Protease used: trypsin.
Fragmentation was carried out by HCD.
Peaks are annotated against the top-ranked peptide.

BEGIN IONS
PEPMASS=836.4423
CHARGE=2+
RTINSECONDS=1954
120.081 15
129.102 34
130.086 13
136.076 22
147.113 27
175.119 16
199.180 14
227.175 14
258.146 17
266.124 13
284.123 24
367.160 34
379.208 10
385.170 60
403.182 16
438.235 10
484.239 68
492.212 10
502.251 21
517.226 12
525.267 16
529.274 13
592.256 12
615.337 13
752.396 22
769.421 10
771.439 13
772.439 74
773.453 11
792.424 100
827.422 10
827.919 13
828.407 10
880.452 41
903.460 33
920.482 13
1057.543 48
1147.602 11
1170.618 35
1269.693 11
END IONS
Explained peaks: y1+ = 147.113; y3+ = 438.235; y4+ = 525.267; y7+ = 792.424; y8+ = 920.482; y9+ = 1057.543; y9++ = 529.274; y10+ = 1170.618; y11+ = 1269.693; b4+ = 403.182; b5+ = 502.251; b6+ = 615.337; b7+ = 752.396; b8+ = 880.452; b11+ = 1147.602; y1-H2O+ = 129.102; y1-NH3+ = 130.086; y2-NH3+ = 258.146; y8-NH3+ = 903.460; b3-H2O+ = 284.123; b4-H2O+ = 385.170; b5-H2O+ = 484.239; precursor-NH3++ = 827.919; int HQ = 266.124; int IHQ = 379.208; immonium Y = 136.076
ID: (ac)-ASTTVIHQPGLSYQK (firm)
Mods: acetylation on the N-terminus | Molecular formula: C74H118N20O24 | Precursor error: +4.3 ppm | Explained intensity: 73% | Bonds covered: 8 of 14 | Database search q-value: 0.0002